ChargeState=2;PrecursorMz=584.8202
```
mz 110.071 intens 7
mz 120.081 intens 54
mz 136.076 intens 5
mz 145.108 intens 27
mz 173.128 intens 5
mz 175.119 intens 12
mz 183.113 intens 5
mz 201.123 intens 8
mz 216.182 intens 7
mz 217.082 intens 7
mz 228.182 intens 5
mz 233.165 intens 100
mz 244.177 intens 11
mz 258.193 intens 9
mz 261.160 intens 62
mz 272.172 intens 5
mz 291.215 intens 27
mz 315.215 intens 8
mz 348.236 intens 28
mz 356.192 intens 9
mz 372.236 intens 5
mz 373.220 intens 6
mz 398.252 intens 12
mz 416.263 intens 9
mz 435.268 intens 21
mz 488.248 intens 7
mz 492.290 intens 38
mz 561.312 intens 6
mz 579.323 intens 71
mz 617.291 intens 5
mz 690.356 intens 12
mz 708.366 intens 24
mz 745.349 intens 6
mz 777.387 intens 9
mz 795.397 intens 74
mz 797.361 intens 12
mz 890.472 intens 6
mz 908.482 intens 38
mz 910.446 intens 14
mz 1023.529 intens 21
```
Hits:
1) FLLSESGSGK[iTRAQ4plex] [confident, 99%]
PTMs: an iTRAQ 4-plex tag on K10
Monoisotopic mass: 1167.6257 Da
Matched intensity: 78%
Backbone bonds with an ion: 8 of 9
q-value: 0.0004
Source protein: Hexokinase-1 (Hk1, P17710)
Protein positions: 498-507
Organism: Mus musculus
Fragment assignments: 120.08 = F immonium; 145.11 = intact tag; 173.13 = int. LS-CO; 183.11 = int. LS-H2O; 201.12 = int. LS; 217.08 = int. SE; 233.17 = a2; 261.16 = b2; 291.22 = y1; 348.24 = y2; 435.27 = y3; 492.29 = y4; 561.31 = y5-H2O; 579.32 = y5; 690.36 = y6-H2O; 708.37 = y6; 777.39 = y7-H2O; 795.40 = y7; 890.47 = y8-H2O; 908.48 = y8

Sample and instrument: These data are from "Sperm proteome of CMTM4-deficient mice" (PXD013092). organism=Mus musculus. The sample: material: sperm; itraq mix: Cmtm4 knockout and wild type. The digesting enzyme was trypsin. Note that the instrument was Q Exactive.